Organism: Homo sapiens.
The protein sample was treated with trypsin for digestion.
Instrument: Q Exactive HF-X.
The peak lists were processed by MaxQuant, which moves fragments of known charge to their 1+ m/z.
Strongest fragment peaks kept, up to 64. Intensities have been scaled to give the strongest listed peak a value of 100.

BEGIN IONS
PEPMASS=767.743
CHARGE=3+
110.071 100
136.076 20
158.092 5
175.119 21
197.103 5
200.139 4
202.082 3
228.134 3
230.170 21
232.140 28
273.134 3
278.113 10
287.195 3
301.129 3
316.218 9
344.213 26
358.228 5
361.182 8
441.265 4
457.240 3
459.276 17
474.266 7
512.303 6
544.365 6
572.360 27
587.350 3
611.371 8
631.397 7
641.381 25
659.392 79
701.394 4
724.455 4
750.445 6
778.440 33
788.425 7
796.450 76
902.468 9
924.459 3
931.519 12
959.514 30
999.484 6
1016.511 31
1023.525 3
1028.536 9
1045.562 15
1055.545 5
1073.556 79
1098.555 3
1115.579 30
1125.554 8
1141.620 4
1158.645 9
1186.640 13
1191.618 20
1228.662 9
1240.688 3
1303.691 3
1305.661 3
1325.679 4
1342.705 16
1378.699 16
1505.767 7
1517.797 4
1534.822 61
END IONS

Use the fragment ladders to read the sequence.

Neutral precursor mass: 2300.207 Da, from m/z 767.743 at charge 3+.

The y-ion series, read from the C-terminus, with a start of 19.018 (water plus a proton):
y1 175.119: +156.101 = R
y? 361.182: +186.063 = possibly W, or A + D, or E + G
y? 474.266: +113.084 = L/I
y? 587.350: +113.084 = L/I
y? 701.394: +114.044 = N
y? 788.425: +87.031 = S
y? 902.468: +114.043 = N
y? 1016.511: +114.043 = N
y? 1115.579: +99.068 = V
y? 1228.662: +113.083 = L/I
y? 1342.705: +114.043 = N
y? 1505.767: +163.062 = Y
From the final y ion to the full peptide (MH+): 795.45 = a stretch of undetermined residues

b ladder, starting at 1.007 for a proton, read from the N-terminus:
b1 287.195: +286.188 = G with the terminal +229.16
b2 358.228: +71.033 = A
b3 459.276: +101.048 = T
b4 572.360: +113.084 = L/I
b5 659.392: +87.032 = S
b6 796.450: +137.058 = H
b7 959.514: +163.064 = Y
b8 1073.556: +114.042 = N
b9 1186.640: +113.084 = L/I

Sequence with mass gaps: [TMT6plex]-GATLSHYNLVNNSNLL{186.063}R. L stands for leucine or isoleucine, which have the same mass.

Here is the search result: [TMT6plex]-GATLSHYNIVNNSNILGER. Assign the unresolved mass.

GE weighs 186.064, for the gap of 186.063.
Calculated mass 2300.208 Da; observed 2300.207 Da.

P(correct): 0.99
Marked peaks: imm. H = 110.071; imm. Y = 136.076; y1-NH3 = 158.092; y1 = 175.119; int. NI-CO = 200.139; int. NS = 202.082; int. NI = 228.134; tag ion = 230.170; int. HY-CO = 273.134; int. YN = 278.113; b1 = 287.195; int. HY = 301.129; b2 = 358.228; y3 = 361.182; b3-H2O = 441.265; y4-NH3 = 457.240; b3 = 459.276; y4 = 474.266; a4 = 544.365; b4 = 572.360; y5 = 587.350; a5 = 631.397; b5-H2O = 641.381; b5 = 659.392; y6 = 701.394; b6-H2O = 778.440; y7 = 788.425; b6 = 796.450; y8 = 902.468; a7 = 931.519; b7 = 959.514; y9-NH3 = 999.484; y9 = 1016.511; a8 = 1045.562; b8-H2O = 1055.545; b8 = 1073.556; y10-NH3 = 1098.555; y10 = 1115.579; a9 = 1158.645; b9 = 1186.640; y11 = 1228.662; y12-NH3 = 1325.679; y12 = 1342.705; y13 = 1505.767